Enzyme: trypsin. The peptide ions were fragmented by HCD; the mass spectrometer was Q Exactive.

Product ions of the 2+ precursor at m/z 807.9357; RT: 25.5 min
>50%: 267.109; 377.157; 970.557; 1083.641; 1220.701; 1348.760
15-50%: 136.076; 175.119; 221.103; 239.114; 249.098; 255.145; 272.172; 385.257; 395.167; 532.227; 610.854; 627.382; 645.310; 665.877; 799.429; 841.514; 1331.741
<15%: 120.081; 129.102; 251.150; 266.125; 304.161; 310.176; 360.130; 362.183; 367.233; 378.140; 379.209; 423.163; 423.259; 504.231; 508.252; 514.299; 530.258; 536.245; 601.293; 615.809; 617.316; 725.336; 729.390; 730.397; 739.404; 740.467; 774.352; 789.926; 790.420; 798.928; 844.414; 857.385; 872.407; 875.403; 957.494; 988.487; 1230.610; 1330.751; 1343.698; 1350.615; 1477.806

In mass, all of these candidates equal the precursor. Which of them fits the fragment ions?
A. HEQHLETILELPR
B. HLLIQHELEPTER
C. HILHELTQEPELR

HEQHLETILELPR, candidate A.

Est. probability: 99%
Peaks accounted for: 175.119 y1; 239.114 a2; 249.098 b2-H2O; 251.150 int HL; 255.145 y2-NH3; 266.125 int QH; 267.109 b2; 272.172 y2; 377.157 b3-H2O; 378.140 b3-NH3; 379.209 int QHL; 385.257 y3; 395.167 b3; 504.231 a4; 508.252 int EQHL; 514.299 y4; 532.227 b4; 610.854 y10²⁺; 615.809 b10²⁺; 617.316 a5; 627.382 y5; 645.310 b5; 665.877 y11-H2O²⁺; 730.397 y12-H2O²⁺; 739.404 y12²⁺; 740.467 y6; 774.352 b6; 798.928 p-H2O²⁺; 799.429 p-NH3²⁺; 841.514 y7; 857.385 b7-H2O; 875.403 b7; 970.557 y8; 988.487 b8; 1083.641 y9; 1220.701 y10; 1230.610 b10; 1330.751 y11-H2O; 1331.741 y11-NH3; 1343.698 b11; 1348.760 y11; 1477.806 y12